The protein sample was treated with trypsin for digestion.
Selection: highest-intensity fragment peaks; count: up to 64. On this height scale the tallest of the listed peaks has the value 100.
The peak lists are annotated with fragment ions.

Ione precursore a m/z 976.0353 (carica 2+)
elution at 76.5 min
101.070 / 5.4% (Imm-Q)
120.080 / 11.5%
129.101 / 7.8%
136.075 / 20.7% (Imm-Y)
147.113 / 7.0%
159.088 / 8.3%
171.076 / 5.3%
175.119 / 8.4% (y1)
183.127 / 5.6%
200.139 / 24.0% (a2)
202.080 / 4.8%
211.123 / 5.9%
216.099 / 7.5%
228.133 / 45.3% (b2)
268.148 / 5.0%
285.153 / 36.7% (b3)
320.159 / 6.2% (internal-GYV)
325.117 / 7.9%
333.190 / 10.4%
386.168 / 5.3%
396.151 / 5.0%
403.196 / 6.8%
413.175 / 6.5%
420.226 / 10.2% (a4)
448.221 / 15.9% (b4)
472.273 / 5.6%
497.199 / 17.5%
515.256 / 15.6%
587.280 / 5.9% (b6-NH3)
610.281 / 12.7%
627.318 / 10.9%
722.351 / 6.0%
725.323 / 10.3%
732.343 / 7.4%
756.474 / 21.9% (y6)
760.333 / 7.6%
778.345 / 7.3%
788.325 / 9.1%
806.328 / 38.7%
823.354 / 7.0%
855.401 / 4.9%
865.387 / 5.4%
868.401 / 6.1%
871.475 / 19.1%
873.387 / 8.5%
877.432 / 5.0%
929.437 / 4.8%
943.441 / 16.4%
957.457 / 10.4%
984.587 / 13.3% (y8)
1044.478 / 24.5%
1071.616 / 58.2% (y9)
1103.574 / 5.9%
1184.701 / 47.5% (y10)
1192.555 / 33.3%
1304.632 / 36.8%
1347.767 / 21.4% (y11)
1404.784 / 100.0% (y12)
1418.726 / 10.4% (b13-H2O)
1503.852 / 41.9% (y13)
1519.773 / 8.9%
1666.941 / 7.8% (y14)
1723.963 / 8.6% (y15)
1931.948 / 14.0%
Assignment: NLGYVGYLSLDQINLLR
Match confidence: firm, 99%
Modifications: none | Mass error: -0.7 ppm | Explained intensity: 52% | Cleavages seen: 10 of 16 | Precursor neutral mass: 1950.056 Da | Residues whose order the peaks leave open: N1-L2, L10-D11, Q12-L16